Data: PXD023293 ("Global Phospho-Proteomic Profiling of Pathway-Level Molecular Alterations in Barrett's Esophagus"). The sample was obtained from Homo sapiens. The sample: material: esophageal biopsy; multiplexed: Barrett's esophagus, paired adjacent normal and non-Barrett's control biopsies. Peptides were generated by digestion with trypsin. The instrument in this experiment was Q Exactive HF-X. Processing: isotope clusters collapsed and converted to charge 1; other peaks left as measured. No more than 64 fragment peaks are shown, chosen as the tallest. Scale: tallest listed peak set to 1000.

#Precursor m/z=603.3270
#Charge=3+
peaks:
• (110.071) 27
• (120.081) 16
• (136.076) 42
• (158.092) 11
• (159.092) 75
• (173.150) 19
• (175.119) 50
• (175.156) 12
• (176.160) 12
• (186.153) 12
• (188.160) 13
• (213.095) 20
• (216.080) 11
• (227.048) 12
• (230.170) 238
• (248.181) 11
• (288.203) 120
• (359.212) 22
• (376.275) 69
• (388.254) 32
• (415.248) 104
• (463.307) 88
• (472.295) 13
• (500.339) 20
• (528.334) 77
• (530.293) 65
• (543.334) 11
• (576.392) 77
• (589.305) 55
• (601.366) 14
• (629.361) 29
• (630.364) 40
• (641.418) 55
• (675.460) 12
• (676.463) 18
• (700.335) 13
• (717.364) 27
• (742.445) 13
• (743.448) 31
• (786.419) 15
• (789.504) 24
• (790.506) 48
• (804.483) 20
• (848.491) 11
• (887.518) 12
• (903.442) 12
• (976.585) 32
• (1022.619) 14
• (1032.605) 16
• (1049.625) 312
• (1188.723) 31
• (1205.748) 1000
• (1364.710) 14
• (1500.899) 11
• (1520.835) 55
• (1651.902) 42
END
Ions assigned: [(175.119, "y1"), (589.305, "y6"), (717.364, "y7"), (903.442, "y8"), (415.248, "b2"), (528.334, "b3"), (641.418, "b4"), (804.483, "b5"), (158.092, "y1-NH3"), (700.335, "y7-NH3"), (887.518, "b6-H2O"), (500.339, "a3"), (136.076, "immonium Y"), (159.092, "immonium W"), (230.170, "tag ion")]
Proposed peptide: (+229.16)-GQIIYTWQGANATR, 99%
PTMs: a TMT 6/10/11-plex tag on the N-terminus
Elemental formula: C78[13C]4H127N22[15N]O23
Precursor mass error: +0.7 ppm
Share of listed intensity explained: 25%
Cleavages seen: 8 of 13
Species: Homo sapiens
Residues the ladder does not order: G1-Q2, G9-T13